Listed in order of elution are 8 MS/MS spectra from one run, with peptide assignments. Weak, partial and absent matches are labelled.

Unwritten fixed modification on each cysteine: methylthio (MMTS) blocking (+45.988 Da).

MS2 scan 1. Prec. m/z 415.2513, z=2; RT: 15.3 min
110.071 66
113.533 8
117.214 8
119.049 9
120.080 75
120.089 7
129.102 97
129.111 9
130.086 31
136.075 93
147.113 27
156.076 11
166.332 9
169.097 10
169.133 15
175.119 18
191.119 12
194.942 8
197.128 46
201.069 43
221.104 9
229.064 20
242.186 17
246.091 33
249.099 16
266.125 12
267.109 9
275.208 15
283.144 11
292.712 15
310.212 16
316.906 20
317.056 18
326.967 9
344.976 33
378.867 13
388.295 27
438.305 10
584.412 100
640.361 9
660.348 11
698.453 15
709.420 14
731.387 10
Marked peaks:
ion	m/z
y1-18	129.102
y1-17	130.086
y1	147.113
b2-17	229.064
b2	246.091
y2	275.208
y5^2	292.712
int(PVI)	310.212
y3	388.295
int(PVIK)	438.305
y5	584.412
y6	698.453
Proposed sequence: MNPVIKK
Estimated probability: 85%
Mass error: -1.3 ppm; Measured neutral mass: 828.488 Da

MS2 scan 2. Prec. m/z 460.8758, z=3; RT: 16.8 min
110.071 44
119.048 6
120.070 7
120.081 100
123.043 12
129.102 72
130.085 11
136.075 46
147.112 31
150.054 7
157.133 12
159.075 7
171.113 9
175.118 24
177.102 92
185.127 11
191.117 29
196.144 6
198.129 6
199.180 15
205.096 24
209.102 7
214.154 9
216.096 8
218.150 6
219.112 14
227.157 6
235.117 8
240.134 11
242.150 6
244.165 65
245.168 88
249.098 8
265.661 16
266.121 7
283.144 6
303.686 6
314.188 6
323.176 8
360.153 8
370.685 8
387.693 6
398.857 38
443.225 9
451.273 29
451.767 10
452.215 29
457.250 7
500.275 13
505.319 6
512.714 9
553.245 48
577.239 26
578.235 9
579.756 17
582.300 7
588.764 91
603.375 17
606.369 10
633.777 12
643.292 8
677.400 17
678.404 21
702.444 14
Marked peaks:
ion	m/z
imm. F	120.081
y1	175.118
a2	177.102
b2	205.096
y4^2	265.661
y2-17	314.188
y5^2	323.176
y6^2	387.693
y7^2	452.215
y9^2	553.245
y10-18^2	579.756
y10^2	588.764
Proposed sequence: GFASDEEDAQRR
Estimated probability: 95%
Mass error: -0.7 ppm; Measured neutral mass: 1379.606 Da

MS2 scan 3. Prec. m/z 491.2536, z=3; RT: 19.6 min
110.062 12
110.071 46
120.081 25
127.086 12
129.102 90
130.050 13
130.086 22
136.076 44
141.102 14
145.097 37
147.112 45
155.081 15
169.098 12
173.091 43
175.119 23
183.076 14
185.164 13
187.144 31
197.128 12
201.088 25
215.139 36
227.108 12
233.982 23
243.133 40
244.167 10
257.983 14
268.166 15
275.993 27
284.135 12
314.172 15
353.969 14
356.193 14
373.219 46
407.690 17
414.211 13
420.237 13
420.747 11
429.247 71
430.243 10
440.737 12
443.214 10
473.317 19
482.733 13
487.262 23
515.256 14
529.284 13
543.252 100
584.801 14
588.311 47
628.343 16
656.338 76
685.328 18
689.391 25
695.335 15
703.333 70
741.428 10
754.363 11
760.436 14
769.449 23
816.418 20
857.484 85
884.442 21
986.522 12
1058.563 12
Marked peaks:
ion	m/z
y1	175.119
y3-17	356.193
y3	373.219
b3	414.211
y4	487.262
a4	515.256
b4	543.252
y10-18^2	584.801
y5	588.311
a5	628.343
b5	656.338
y6-18	685.328
y6	703.333
y7	816.418
b7	884.442
y9	1058.563
Proposed sequence: REQELIDTNPTR
Estimated probability: 99%
Mass error: -2.5 ppm; Measured neutral mass: 1470.739 Da

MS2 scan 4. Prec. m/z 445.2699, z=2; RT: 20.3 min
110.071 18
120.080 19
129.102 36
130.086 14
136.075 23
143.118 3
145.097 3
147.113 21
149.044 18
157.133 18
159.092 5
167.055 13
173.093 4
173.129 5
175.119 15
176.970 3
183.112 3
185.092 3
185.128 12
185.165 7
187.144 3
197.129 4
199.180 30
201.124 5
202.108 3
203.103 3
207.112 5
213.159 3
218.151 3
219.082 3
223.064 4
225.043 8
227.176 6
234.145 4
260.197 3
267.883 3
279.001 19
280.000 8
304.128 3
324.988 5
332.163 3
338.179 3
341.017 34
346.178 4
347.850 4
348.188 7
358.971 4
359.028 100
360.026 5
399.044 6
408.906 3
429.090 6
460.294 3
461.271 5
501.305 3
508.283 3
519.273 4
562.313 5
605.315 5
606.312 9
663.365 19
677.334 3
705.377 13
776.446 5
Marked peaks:
ion	m/z
y1-18	129.102
y1-17	130.086
y1	147.113
a2	199.180
b2	227.176
y2	234.145
y3	348.188
y4	461.271
y5	562.313
y6	663.365
y7	776.446
Proposed sequence: LLTTINSK
Estimated probability: 99%
Mass error: -3.1 ppm; Measured neutral mass: 888.525 Da

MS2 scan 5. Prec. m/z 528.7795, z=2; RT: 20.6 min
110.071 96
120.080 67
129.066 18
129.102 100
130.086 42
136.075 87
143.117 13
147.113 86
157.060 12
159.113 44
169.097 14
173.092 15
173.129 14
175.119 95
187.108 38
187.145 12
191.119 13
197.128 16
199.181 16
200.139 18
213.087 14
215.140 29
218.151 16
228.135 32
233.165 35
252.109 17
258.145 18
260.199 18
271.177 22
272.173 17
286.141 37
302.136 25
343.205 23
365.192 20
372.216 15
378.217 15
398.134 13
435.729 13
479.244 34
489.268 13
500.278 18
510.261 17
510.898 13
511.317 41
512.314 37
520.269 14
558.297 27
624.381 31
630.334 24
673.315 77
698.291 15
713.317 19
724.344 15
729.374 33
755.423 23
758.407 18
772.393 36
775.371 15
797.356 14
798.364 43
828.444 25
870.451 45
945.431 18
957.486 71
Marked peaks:
ion	m/z
imm. H	110.071
y1-18	129.102
y1-17	130.086
y1	147.113
a2	159.113
b2-18	169.097
b2	187.108
y2	260.199
b3	302.136
int(LHN)	365.192
y6^2	378.217
y7^2	435.729
y8^2	479.244
prec-17^2	520.269
y5	624.381
y6	755.423
b7	797.356
y7	870.451
y8	957.486
Proposed sequence: VSDMLHNLK
Estimated probability: 90%
Mass error: +1.0 ppm; Measured neutral mass: 1055.544 Da

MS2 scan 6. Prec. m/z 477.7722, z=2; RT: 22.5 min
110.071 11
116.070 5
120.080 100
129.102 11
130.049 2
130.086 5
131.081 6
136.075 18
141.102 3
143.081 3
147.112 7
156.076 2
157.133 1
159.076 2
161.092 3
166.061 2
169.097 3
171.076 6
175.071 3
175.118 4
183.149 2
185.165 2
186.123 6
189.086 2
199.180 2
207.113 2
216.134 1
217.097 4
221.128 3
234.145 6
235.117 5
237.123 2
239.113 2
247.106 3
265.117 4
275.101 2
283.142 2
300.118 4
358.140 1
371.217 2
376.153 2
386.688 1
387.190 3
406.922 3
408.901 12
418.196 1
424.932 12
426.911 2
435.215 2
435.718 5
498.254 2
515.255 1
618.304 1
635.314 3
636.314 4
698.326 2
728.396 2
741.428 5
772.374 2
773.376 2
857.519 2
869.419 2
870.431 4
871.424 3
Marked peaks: none
Proposed sequence: no peptide assigned
Measured neutral mass: 953.530 Da

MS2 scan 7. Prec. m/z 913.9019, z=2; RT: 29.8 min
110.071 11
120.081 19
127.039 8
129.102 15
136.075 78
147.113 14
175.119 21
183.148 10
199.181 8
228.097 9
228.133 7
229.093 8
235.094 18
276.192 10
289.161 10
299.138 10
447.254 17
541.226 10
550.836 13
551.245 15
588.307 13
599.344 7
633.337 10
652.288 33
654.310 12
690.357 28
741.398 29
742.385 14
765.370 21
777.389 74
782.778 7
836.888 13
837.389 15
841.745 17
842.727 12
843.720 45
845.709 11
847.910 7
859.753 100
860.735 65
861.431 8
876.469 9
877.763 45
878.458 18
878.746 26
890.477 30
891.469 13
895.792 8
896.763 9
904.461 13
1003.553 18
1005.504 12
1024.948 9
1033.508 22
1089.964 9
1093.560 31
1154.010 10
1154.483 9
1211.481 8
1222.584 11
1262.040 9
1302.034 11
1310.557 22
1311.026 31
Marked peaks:
ion	m/z
y1	175.119
a2	235.094
y2	289.161
y4	551.245
y5	652.288
y6	765.370
y7-17	861.431
y7	878.458
y9	1093.560
y10	1222.584
Proposed sequence: CLNNNESQLITCINR
Estimated probability: 95%
Mass error: -2.8 ppm; Measured neutral mass: 1825.789 Da

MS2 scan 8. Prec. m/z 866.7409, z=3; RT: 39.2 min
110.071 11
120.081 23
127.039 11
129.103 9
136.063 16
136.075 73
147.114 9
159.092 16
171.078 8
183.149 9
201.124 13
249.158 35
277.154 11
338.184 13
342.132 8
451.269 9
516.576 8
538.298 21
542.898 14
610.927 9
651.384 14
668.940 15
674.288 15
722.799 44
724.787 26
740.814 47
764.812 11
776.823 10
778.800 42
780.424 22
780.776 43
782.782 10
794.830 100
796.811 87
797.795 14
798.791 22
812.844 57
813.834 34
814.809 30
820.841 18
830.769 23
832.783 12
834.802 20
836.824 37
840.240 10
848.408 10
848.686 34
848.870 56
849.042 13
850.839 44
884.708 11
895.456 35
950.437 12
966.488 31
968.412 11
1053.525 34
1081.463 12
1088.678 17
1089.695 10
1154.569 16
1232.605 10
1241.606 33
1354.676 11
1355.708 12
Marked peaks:
ion	m/z
imm. F	120.081
imm. Y	136.075
a2	249.158
b2	277.154
y2	338.184
int(PED)	342.132
y3	451.269
y4	538.298
y5	651.384
y6	780.424
y7	895.456
b8	950.437
y8	966.488
y9	1053.525
y10	1154.569
y11	1241.606
y12	1354.676
Proposed sequence: YLPEDAFNYMLSTSADELSIYR
Estimated probability: 99%
Mass error: +0.5 ppm; Measured neutral mass: 2597.201 Da

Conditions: The peptides result from digestion with trypsin. MS/MS on Orbitrap Exploris 480, fragmentation by HCD.